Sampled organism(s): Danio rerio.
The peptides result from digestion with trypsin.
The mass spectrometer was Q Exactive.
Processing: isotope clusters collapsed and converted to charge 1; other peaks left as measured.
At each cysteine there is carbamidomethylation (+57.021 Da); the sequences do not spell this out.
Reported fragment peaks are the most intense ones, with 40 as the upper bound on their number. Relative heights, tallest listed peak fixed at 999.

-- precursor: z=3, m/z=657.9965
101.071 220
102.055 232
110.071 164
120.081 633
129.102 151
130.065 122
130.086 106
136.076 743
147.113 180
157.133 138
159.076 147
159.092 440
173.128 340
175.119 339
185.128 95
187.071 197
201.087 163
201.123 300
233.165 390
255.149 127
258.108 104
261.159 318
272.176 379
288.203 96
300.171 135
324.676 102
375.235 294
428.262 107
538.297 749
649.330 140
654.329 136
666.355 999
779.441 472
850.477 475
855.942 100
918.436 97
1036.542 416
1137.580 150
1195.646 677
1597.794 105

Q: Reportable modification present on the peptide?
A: No reportable modification.

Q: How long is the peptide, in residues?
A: Its length is 17 residues.

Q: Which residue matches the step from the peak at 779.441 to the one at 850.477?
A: They sit 71.036 apart, and that matches alanine (A) (residue mass 71.037).

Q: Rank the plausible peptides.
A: WLAEATYTGEALQYSLR (99%)

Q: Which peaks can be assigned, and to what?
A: 101.071 (Imm-Q), 102.055 (Imm-E), 136.076 (Imm-Y), 157.133 (LA-CO internal), 159.076 (TG internal), 159.092 (Imm-W), 173.128 (SL-CO internal), 175.119 (y1), 185.128 (LA internal), 187.071 (GE internal), 201.087 (AE internal), 201.123 (SL internal), 258.108 (GEA internal), 272.176 (a2), 288.203 (y2), 300.171 (b2), 324.676 (y5-H2O++), 375.235 (y3), 538.297 (y4), 649.330 (y5-NH3), 654.329 (b6-H2O), 666.355 (y5), 779.441 (y6), 850.477 (y7), 918.436 (b8-H2O), 1036.542 (y9), 1137.580 (y10)

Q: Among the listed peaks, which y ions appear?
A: y1, y2, y3, y4, y5, y6, y7, y9 and y10.

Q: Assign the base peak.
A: m/z 666.355 is identified as y5, representing the last 5 residues (QYSLR), charge 1+.

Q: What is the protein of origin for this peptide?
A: Collagen alpha-1(VI) chain (col6a1, A0AB32U3A8), residues 723 to 739.

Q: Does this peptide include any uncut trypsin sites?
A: Zero.